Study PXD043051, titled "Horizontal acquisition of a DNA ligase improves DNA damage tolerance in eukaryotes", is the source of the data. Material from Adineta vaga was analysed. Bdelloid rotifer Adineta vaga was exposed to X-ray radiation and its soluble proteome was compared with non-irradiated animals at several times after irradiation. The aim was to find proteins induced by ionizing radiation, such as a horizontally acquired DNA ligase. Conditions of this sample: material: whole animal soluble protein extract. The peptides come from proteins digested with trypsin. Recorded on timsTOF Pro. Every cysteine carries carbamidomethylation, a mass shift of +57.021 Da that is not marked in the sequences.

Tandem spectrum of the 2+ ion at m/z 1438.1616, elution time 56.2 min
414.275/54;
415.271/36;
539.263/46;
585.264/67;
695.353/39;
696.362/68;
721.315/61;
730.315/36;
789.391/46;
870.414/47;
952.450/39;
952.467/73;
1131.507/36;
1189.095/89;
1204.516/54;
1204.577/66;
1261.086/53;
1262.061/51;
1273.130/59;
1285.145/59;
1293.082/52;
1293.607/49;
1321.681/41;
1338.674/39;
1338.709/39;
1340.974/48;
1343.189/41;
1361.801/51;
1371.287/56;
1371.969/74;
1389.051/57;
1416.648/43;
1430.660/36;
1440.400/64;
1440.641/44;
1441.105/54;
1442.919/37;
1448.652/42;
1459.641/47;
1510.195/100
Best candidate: GPNGAAAGVGAQHSQDFATWYSQCPGLK [about even]
What each peak is:
414.275  y4
539.263  b7
695.353  b9
789.391  y7
952.450  y8
1131.507  y20-H2O++
1204.577  y22++
1293.607  y11-NH3
1440.641  y12-NH3